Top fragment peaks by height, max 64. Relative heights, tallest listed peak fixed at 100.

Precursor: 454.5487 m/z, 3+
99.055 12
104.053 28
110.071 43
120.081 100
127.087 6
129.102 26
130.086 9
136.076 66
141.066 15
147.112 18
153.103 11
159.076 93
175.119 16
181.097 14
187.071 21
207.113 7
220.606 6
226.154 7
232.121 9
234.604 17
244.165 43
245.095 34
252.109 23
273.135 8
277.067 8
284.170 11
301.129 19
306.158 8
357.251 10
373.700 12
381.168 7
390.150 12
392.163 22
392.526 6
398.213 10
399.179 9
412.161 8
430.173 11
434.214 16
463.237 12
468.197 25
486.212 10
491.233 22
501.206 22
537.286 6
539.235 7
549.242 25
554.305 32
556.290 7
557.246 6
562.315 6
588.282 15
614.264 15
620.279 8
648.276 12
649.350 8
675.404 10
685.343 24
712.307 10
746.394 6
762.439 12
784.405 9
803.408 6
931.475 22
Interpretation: DAPM(+15.99)FVMGVNHK [99%]
Share of listed intensity explained: 46% | Cleavages seen: 8 of 11 | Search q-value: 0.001
What each peak is:
104.053 Imm-M
110.071 Imm-H
120.081 Imm-F
129.102 y1-H2O
130.086 y1-NH3
147.112 y1
159.076 a2
187.071 b2
284.170 y2
392.163 internal PM(+15.99)F
392.526 y10 3+
398.213 y3
491.233 internal PM(+15.99)FV
554.305 y5
556.290 y10-CH4SO 2+
588.282 y10 2+
685.343 y6
784.405 y7
931.475 y8

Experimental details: Organism: Maribacter sp. MAR_2009_72. The protease used was trypsin. Data were collected with HCD fragmentation on Q Exactive HF.